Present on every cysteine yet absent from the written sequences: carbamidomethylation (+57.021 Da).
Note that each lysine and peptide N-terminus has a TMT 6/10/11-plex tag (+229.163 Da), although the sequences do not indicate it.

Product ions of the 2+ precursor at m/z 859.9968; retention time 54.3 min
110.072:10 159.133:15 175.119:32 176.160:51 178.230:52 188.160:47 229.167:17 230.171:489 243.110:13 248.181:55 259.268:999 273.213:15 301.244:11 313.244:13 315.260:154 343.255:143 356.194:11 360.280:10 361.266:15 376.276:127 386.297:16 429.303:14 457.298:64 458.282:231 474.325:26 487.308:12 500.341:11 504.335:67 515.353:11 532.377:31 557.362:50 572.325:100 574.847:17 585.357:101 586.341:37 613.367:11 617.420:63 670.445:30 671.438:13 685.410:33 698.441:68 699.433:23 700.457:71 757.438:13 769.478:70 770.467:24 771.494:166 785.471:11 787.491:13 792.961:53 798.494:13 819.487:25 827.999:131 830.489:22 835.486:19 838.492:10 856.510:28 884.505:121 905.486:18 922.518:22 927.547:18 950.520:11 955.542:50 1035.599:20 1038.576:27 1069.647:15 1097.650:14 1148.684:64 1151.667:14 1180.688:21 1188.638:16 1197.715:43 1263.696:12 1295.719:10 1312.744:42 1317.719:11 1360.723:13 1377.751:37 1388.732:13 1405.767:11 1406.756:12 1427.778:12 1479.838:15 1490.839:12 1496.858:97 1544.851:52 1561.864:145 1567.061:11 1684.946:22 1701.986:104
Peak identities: y1 +K 376.276, y2 +Q 504.335, y3 +L 617.420, y5 +AM(ox) 835.486, y6 +N(deam) 950.520, b1 +I 343.255, b2 +N 457.298, b3 +Q 585.357, b4 +L 698.441, b5 +A 769.478, b6 +N(deam) 884.505, b7 +A 955.542, y2-NH3 487.308, y4-CH4SO 700.457, y5-CH4SO 771.494, y10-CH4SO 1312.744, b8-CH4SO 1038.576, b9-CH4SO 1151.667, a1 315.260, a2 429.303, a3 557.362, a4 670.445, a6 856.510, a7 927.547, p-CH4SO(2+) 827.999, internal NQL 356.194, whole tag 230.171
Candidate: INQLAN(deam)AM(ox)LQK
Chance of being right: 99%
Modifications: deamidation on N6 and oxidation on M8
Elemental formula: C69[13C]8H133N17[15N]2O22S
Error: -0.7 ppm
Intensity explained: 43%
Source protein: Putative acyl--CoA ligase YdaB (ydaB, P96575)
Location: 37-47
Taxon: Bacillus subtilis
Precursor neutral mass: 1717.979 Da

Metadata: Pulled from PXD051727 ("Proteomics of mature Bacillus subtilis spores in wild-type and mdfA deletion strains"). Sample organism: Bacillus subtilis PY79. Sample conditions: strain: PY79; material: mature spores; extract: high pH reversed-phase peptide fraction; fraction: 5. The sample was digested using trypsin. The mass spectrometer was Orbitrap Fusion.